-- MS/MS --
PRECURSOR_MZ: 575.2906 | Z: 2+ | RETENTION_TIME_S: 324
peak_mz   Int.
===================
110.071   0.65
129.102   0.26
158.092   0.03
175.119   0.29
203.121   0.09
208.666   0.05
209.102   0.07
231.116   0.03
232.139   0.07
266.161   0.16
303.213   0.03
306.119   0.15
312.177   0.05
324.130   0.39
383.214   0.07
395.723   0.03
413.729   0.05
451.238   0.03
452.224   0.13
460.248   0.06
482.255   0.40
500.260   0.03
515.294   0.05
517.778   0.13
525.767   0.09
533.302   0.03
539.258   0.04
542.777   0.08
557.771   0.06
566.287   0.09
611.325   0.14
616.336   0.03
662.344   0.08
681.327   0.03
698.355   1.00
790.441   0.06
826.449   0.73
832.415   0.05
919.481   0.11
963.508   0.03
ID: DAHKSEVAHR (near certain)
Mods: none | Calculated monoisotopic mass: 1148.5687 Da | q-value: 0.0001 | Protein: Albumin (ALB, P02768) | Residues: 25-34 | Taxon: Homo sapiens | Residues the ladder does not order: E6-V7
Annotated peaks: y1 = 175.119, y2 = 312.177, y3 = 383.214, y5 = 611.325, y6 = 698.355, y7 = 826.449, y7++ = 413.729, y8 = 963.508, y8++ = 482.255, y9++ = 517.778, b3 = 324.130, b4 = 452.224, b5 = 539.258, y1-NH3 = 158.092, y6-NH3 = 681.327, b3-H2O = 306.119, parent-H2O++ = 566.287, int(AH) = 209.102, int(HK) = 266.161, imm. H = 110.071

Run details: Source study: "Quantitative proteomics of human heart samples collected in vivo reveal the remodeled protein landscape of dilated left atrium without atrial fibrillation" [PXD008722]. The sample material stems from Homo sapiens. The sample: material: right atrium biopsy; clinical group: mitral valve regurgitation; fraction: 3. Protease: trypsin. Fragmentation: HCD; instrument: Q Exactive.